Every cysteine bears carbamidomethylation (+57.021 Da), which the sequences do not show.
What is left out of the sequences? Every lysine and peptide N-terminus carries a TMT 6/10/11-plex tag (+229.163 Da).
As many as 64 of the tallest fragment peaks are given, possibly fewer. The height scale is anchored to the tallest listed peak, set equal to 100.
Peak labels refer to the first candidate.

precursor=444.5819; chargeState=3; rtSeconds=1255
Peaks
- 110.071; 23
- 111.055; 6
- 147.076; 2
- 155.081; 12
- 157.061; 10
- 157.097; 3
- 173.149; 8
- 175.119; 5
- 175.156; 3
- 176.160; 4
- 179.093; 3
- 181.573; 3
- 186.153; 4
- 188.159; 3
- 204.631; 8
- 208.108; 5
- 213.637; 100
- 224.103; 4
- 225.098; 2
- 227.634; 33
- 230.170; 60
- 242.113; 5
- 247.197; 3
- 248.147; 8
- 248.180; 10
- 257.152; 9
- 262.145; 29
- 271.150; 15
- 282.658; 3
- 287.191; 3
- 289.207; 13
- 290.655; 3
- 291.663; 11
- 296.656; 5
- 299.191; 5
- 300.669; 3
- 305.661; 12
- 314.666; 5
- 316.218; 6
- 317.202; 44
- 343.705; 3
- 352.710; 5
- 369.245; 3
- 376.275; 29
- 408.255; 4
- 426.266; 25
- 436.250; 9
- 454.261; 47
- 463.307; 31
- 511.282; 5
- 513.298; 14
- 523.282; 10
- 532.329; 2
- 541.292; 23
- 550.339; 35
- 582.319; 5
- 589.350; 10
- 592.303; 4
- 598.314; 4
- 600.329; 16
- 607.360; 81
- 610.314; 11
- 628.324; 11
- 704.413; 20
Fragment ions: immonium H 110.071, internal PG 155.081, internal SPG-H2O 224.103, internal HS 225.098, b2(2+) 227.634, tag ion 230.170, internal SPG 242.113, b3-H2O(2+) 262.145, b3(2+) 271.150, a1 289.207, b4-H2O(2+) 305.661, b4(2+) 314.666, b1 317.202, y5-H2O(2+) 343.705, y5(2+) 352.710, y1 376.275, a2 426.266, b2-H2O 436.250, b2 454.261, y2 463.307, a3 513.298, b3-H2O 523.282, y3-H2O 532.329, b3 541.292, y3 550.339, y4-H2O 589.350, a4 600.329, y4 607.360, b4-H2O 610.314, b4 628.324, y5 704.413
Candidate: SHSSPGSSK
Estimated probability: 0.99
PTMs: only the fixed ones | Share of listed intensity explained: 71% | Bonds covered: 8 of 8 | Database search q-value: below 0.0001 | Protein: Protein piccolo (Pclo, Q9QYX7) | Position in protein: 4803-4811 | Neutral mass: 1330.724 Da | Stretches of unproven order: none

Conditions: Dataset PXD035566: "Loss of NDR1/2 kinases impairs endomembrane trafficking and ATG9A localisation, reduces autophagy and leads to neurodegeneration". Sample: Mus musculus. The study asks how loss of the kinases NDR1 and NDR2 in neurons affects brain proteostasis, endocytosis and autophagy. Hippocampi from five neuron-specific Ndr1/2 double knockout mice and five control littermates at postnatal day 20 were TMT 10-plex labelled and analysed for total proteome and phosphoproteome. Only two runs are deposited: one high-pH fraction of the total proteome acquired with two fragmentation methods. Recorded for this sample: strain: C57BL/6J background; material: hippocampus; time: postnatal day 20; extract: total proteome (phospho-enrichment flow-through), high-pH reversed-phase fraction; tmt mix: 5 control and 5 Ndr1/2 double knockout hippocampi; fraction: high-pH fraction 4. Proteolysis: trypsin. The spectra come from Orbitrap Eclipse, and fragmentation was by HCD.